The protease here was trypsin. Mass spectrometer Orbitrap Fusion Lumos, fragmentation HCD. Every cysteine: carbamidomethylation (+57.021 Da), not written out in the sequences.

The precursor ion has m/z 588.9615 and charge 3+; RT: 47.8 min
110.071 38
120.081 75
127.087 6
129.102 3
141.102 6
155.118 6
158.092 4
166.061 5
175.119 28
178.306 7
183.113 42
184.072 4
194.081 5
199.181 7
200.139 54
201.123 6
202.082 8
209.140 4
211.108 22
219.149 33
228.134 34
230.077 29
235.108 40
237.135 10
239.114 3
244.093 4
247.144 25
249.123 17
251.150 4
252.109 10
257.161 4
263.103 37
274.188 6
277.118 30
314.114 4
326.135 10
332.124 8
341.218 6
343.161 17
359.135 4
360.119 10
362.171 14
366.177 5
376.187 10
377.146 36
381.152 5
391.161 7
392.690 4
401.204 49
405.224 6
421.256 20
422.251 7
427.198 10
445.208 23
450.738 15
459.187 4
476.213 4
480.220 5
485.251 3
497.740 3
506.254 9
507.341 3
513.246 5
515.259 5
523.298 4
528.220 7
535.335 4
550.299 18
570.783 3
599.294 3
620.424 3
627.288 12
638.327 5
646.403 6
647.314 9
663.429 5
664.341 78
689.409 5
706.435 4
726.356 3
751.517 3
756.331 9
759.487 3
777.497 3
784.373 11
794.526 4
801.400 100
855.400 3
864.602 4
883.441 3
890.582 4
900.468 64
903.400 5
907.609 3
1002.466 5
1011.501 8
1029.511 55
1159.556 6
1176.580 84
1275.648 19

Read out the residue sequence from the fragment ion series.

Precursor m/z = 588.9615, charge = 3+, neutral mass = 1763.863 Da.

y series, reading in from the C-terminus, initial value water plus a proton (19.018):
y1 175.119: +156.101 = R
y2 274.188: +99.069 = V
y3 421.256: +147.068 = F
y4 550.299: +129.043 = E
y5 664.341: +114.042 = N
y6 801.400: +137.059 = H
y7 900.468: +99.068 = V
y8 1029.511: +129.043 = E
y9 1176.580: +147.069 = F
y10 1275.648: +99.068 = V
Whole peptide (MH+) minus the last y ion: 489.22 = a gap, not read here

b series, N-terminal end first, starting from the mass of a proton (1.007):
b2 228.134: +227.127 = possibly A + R, or L/I + N, or Q + V (order not shown)
b3 343.161: +115.027 = D

Joining the ladders at b 343.161 and y 1275.648: 147.07 = F

So far the sequence reads <gap 227.127>DFVFEVHNEFVR, with masses in place of the unread parts.

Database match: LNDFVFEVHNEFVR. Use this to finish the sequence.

227.127 Da is LN, whose residues add up to 227.127.
Calculated mass 1763.863 Da; observed 1763.863 Da.

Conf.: 99%
Peak identities: 175.12 is y1+; 274.19 is y2+; 421.26 is y3+; 550.30 is y4+; 664.34 is y5+; 801.40 is y6+; 401.20 is y6++; 900.47 is y7+; 450.74 is y7++; 1029.51 is y8+; 515.26 is y8++; 1176.58 is y9+; 1275.65 is y10+; 638.33 is y10++; 228.13 is b2+; 343.16 is b3+; 158.09 is y1-NH3+; 257.16 is y2-NH3+; 647.31 is y5-NH3+; 784.37 is y6-NH3+; 392.69 is y6-NH3++; 883.44 is y7-NH3+; 1011.50 is y8-H2O+; 506.25 is y8-H2O++; 1159.56 is y9-NH3+; 211.11 is b2-NH3+; 326.14 is b3-NH3+; 599.29 is b10-H2O++; 200.14 is a2+; 202.08 is int. ND-CO; 209.14 is int. VH-CO; 219.15 is int. FV-CO; 230.08 is int. ND; 235.11 is int. DF-CO; 237.14 is int. VH; 244.09 is int. NE; 247.14 is int. FV; 249.12 is int. FE-CO; 252.11 is int. HN; 263.10 is int. DF; 277.12 is int. FE; 362.17 is int. DFV; 366.18 is int. EVH; 376.19 is int. VFE; 377.15 is int. NDF; 381.15 is int. HNE; 391.16 is int. NEF; 476.21 is int. NDFV; 480.22 is int. EVHN; 513.25 is int. FEVH; 528.22 is int. HNEF; 110.07 is immonium H; 120.08 is immonium F